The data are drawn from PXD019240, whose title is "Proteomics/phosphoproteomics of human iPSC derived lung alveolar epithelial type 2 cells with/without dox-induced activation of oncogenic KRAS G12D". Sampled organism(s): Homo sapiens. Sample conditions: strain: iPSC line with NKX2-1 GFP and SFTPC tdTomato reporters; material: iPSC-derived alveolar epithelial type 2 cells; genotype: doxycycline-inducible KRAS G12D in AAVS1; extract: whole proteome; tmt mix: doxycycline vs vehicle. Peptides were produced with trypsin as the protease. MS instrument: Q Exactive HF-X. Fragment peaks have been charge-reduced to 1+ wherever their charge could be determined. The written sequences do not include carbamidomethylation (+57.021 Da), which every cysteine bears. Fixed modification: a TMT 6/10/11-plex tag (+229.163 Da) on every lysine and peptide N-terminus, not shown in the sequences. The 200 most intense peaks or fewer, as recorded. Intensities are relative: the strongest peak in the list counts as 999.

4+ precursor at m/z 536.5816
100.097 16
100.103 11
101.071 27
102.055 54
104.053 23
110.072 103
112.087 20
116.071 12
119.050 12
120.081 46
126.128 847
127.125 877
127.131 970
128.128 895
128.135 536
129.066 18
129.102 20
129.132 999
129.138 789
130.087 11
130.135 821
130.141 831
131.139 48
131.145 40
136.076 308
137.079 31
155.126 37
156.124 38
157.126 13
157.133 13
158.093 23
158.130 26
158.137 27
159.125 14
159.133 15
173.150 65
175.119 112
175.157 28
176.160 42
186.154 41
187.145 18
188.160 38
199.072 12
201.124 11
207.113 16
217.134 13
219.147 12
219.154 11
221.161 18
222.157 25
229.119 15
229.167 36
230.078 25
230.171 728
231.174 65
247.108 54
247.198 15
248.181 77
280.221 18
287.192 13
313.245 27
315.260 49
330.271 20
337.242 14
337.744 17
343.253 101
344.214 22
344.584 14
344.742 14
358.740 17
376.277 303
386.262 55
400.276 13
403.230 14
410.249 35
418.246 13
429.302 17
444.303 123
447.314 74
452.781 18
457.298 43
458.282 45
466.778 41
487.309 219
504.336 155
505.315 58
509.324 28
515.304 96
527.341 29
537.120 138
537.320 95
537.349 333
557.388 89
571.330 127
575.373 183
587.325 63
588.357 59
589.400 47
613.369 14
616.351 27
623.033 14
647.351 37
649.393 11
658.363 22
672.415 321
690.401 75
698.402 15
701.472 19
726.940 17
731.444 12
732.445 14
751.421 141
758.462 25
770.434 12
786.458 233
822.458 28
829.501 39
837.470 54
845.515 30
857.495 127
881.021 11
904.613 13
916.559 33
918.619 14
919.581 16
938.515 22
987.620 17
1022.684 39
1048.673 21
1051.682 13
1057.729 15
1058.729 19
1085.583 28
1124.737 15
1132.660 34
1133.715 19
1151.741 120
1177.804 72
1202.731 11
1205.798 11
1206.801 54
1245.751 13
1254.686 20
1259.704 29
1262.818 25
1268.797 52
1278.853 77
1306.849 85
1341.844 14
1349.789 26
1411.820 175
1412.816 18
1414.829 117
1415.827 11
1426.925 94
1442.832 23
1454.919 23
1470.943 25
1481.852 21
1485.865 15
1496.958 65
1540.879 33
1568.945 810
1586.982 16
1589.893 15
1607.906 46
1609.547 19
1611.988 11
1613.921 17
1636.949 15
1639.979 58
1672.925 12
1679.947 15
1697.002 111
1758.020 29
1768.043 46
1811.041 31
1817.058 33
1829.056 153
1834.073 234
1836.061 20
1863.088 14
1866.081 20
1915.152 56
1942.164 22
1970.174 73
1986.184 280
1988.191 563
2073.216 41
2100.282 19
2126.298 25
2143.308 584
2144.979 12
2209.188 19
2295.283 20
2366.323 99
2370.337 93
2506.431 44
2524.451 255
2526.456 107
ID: NKKFTFDAGAK (almost certain)
Chemical formula: C88[13C]16H167N19[15N]4O24 | Share of listed intensity explained: 59% | Cleavages seen: 10 of 10 | Taxon: Homo sapiens | Neutral mass: 2142.297 Da
Ion assignments:
mz,ion
120.081,imm F
126.128,reporter
127.125,reporter
127.131,reporter
128.128,reporter
128.135,reporter
129.132,reporter
129.138,reporter
130.135,reporter
130.141,reporter
131.139,reporter
131.145,reporter
230.171,intact tag
231.174,intact tag isotope
344.214,b1
376.277,y1
429.302,y2-H2O
447.314,y2
487.309,y3-NH3
504.336,y3
575.373,y4
690.401,y5
701.472,b2
837.470,y6
938.515,y7
1058.729,b3
1085.583,y8
1177.804,a4
1205.798,b4
1278.853,a5
1306.849,b5
1442.832,y9
1568.945,b7
1611.988,a8
1639.979,b8
1697.002,b9
1768.043,b10
2143.308,precursor